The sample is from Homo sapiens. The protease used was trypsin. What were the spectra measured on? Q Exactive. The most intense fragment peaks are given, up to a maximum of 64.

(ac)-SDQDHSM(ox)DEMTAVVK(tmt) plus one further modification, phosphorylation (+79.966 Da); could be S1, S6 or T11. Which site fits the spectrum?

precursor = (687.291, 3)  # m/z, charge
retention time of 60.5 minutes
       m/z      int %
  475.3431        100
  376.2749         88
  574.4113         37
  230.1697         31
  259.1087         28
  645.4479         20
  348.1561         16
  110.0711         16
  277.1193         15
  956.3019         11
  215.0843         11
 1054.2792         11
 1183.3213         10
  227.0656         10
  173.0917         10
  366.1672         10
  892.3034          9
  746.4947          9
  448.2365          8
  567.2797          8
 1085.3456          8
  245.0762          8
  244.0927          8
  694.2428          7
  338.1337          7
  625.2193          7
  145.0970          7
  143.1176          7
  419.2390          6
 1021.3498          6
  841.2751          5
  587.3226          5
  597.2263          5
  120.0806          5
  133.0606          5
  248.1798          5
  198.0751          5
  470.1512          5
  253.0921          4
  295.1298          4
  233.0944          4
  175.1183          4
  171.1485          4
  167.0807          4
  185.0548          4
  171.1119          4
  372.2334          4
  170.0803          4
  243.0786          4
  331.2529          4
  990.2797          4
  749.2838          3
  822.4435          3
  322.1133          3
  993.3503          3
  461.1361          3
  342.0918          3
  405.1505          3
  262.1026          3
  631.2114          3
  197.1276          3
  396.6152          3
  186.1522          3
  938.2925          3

S6 fits b2 at 245.0762 and b5 at 625.2193; the alternative, S1, fails to. y5 at 746.4947, b8 at 1054.2792 and b9 at 1183.3213 will fit S6 but will not fit T11. Answer: S6 ((ac)-SDQDHS(ph)M(ox)DEMTAVVK(tmt)).

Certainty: 95%
Ion assignments:
475.3431  y2
376.2749  y1
574.4113  y3
230.1697  tag ion
645.4479  y4
110.0711  imm(H)
956.3019  b8-H3PO4
215.0843  int(MT-H2O)
1054.2792  b8
1183.3213  b9
227.0656  b2-H2O
173.0917  int(TA)
746.4947  y5
1085.3456  b9-H3PO4
245.0762  b2
244.0927  int(DQ)
694.2428  b6-H3PO4
625.2193  b5
145.0970  int(TA-CO)
143.1176  int(AV-CO)
841.2751  b7-H3PO4
597.2263  a5
470.1512  b4-H2O
253.0921  int(DH)
233.0944  int(MT)
171.1119  int(AV)
990.2797  b8-CH4SO
396.6152  b6++